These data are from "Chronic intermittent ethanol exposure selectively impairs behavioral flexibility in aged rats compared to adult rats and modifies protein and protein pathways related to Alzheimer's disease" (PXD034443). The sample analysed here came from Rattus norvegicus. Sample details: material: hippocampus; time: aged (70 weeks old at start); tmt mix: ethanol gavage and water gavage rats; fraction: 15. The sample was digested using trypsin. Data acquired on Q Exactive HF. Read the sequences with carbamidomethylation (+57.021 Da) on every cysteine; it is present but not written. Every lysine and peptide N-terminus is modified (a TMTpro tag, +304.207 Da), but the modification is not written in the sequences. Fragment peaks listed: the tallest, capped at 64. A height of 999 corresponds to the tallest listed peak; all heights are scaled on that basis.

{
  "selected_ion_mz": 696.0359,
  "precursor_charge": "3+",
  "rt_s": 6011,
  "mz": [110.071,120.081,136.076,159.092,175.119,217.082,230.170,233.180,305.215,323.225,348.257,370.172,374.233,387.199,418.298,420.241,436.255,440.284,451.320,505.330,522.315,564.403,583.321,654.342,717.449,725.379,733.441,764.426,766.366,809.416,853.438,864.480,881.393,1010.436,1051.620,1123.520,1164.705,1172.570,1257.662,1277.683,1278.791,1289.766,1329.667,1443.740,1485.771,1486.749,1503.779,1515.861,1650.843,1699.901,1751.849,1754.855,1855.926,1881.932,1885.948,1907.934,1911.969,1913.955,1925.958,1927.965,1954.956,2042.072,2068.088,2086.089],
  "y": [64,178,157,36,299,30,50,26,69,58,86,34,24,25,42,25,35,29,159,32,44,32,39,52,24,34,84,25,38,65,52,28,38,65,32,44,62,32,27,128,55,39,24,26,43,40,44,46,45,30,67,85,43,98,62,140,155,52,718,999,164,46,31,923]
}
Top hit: unidentified